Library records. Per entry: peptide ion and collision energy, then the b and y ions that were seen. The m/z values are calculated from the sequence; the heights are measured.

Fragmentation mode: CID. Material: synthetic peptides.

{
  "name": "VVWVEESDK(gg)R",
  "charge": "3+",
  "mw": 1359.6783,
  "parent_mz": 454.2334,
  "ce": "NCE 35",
  "mass_to_charge": [199.144, 209.132, 310.162, 374.683, 385.223, 417.257, 439.204, 484.292, 488.738, 581.778, 631.312, 877.401],
  "intensity": [12, 2, 1, 1, 2, 4, 2, 1, 5, 100, 9, 2],
  "ion": ["b2", "y2 2+", "y4 2+", "y5 2+", "b3", "y2", "y6 2+", "b4", "y7 2+", "y8 2+", "y9 2+", "y6"]
}

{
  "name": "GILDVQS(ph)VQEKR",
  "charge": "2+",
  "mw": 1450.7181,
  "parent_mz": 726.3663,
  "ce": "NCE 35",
  "mass_to_charge": [284.197, 303.214, 399.224, 413.695, 432.257, 477.724, 498.292, 527.258, 560.315, 584.772, 626.351, 639.310, 641.314, 659.383, 793.349, 826.382, 892.418, 954.440, 1020.476, 1053.509, 1149.519, 1168.536, 1277.614, 1281.620],
  "intensity": [11, 56, 32, 2, 24, 3, 68, 38, 68, 85, 33, 7, 100, 72, 6, 35, 6, 11, 6, 19, 10, 8, 9, 3],
  "ion": ["b3", "y2", "b4", "y6 2+", "y3", "y7 2+", "b5", "y8 2+", "y4", "y9 2+", "b6", "b11 2+", "y10 2+", "y5", "b7", "y6", "b8", "y7", "b9", "y8", "b10", "y9", "b11", "y10"]
}

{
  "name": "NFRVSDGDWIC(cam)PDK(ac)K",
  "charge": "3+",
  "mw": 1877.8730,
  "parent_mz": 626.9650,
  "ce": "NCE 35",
  "mass_to_charge": [216.626, 265.153, 302.664, 317.218, 345.168, 388.688, 401.710, 418.220, 432.245, 446.201, 494.750, 517.288, 529.298, 539.241, 552.263, 595.783, 604.320, 675.798, 681.803, 689.329, 719.347, 724.325, 731.338, 776.369, 781.838, 802.413, 809.388, 866.891, 882.922, 891.396, 1077.475, 1190.559],
  "intensity": [2, 2, 1, 7, 28, 2, 15, 2, 3, 5, 10, 1, 54, 41, 4, 89, 10, 54, 3, 100, 2, 1, 2, 1, 3, 23, 4, 20, 1, 9, 24, 11],
  "ion": ["y3 2+", "y4 2+", "b5 2+", "y2", "y5 2+", "b7 2+", "y6 2+", "b3", "y3", "b8 2+", "y7 2+", "b4", "y4", "b9 2+", "y8 2+", "b10 2+", "b5", "b11 2+", "y11 2+", "y5", "b6", "b12 2+", "y12 2+", "b7", "b13 2+", "y6", "y13 2+", "b14 2+", "y14 2+", "b8", "b9", "b10"]
}

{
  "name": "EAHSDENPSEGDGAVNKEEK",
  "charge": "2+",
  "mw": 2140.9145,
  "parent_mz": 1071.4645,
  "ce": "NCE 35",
  "mass_to_charge": [338.146, 405.198, 533.293, 540.205, 634.737, 647.336, 669.247, 737.344, 746.404, 748.300, 783.290, 817.441, 874.463, 902.895, 967.375, 971.425, 989.490, 998.412, 1006.943, 1046.511, 1096.418, 1175.554, 1262.586, 1268.466, 1359.639, 1396.525, 1473.682, 1495.593, 1602.724, 1717.751, 1737.731, 1804.783, 1866.774],
  "intensity": [2, 3, 6, 11, 2, 15, 10, 3, 11, 5, 26, 5, 100, 8, 6, 32, 16, 13, 11, 45, 15, 6, 6, 50, 47, 6, 19, 10, 24, 3, 3, 5, 3],
  "ion": ["b3", "y3", "y4", "b5", "b12 2+", "y5", "b6", "y14 2+", "y6", "b15 2+", "b7", "y7", "y8", "y17 2+", "b9", "y18 2+", "y9", "b19 2+", "y19 2+", "y10", "b10", "y11", "y12", "b12", "y13", "b14", "y14", "b15", "y15", "y16", "b17", "y17", "b18"]
}